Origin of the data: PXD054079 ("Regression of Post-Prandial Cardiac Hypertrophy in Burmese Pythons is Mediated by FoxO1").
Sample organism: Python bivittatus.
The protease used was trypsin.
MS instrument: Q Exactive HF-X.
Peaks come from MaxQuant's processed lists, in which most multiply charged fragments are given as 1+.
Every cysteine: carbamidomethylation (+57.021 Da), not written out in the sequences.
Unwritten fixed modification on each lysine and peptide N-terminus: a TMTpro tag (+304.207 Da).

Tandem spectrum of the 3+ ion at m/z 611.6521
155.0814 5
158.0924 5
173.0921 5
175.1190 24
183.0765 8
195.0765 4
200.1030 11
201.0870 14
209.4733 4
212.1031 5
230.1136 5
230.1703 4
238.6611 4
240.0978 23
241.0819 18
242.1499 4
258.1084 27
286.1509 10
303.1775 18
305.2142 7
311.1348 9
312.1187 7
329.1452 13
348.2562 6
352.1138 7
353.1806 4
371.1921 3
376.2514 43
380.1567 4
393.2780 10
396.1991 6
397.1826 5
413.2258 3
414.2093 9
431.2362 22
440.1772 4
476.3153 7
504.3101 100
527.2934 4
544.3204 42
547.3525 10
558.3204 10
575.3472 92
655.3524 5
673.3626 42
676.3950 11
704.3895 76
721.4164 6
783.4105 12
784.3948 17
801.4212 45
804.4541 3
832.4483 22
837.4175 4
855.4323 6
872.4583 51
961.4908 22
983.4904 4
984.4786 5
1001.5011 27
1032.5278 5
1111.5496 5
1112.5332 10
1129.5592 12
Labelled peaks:
* 175.1190 = y1 +R
* 303.1775 = y2 +Q
* 431.2362 = y3 +Q
* 544.3204 = y4 +L
* 673.3626 = y5 +E
* 801.4212 = y6 +Q
* 872.4583 = y7 +A
* 1001.5011 = y8 +E
* 1129.5592 = y9 +Q
* 376.2514 = b1 +A
* 504.3101 = b2 +Q
* 575.3472 = b3 +A
* 704.3895 = b4 +E
* 832.4483 = b5 +Q
* 961.4908 = b6 +E
* 1032.5278 = b7 +A
* 158.0924 = y1-17
* 286.1509 = y2-17
* 413.2258 = y3-18
* 414.2093 = y3-17
* 527.2934 = y4-17
* 655.3524 = y5-18
* 783.4105 = y6-18
* 784.3948 = y6-17
* 855.4323 = y7-17
* 983.4904 = y8-18
* 984.4786 = y8-17
* 1111.5496 = y9-18
* 1112.5332 = y9-17
* 558.3204 = b3-17
* 348.2562 = a1
* 476.3153 = a2
* 547.3525 = a3
* 676.3950 = a4
* 804.4541 = a5
* 173.0921 = internal-AE-28
* 183.0765 = internal-AE-18
* 200.1030 = internal-QA
* 201.0870 = internal-AE
* 230.1136 = internal-EQ-28
* 240.0978 = internal-EQ-18
* 242.1499 = internal-LQ
* 258.1084 = internal-EQ
* 311.1348 = internal-QAE-18
* 329.1452 = internal-QAE
* 353.1806 = internal-QEL-18
* 371.1921 = internal-QEL
* 305.2142 = intact tag
Top candidate: AQAEQEAQELQQR - 99%
PTMs: only the fixed ones; Formula: C69[13C]7H126N22[15N]2O28; Precursor error: -0.2 ppm; Explained intensity: 91%; Cleavages seen: 12 of 12; Species: Python bivittatus; Observed mass: 1831.934 Da; Order not shown by the fragments: none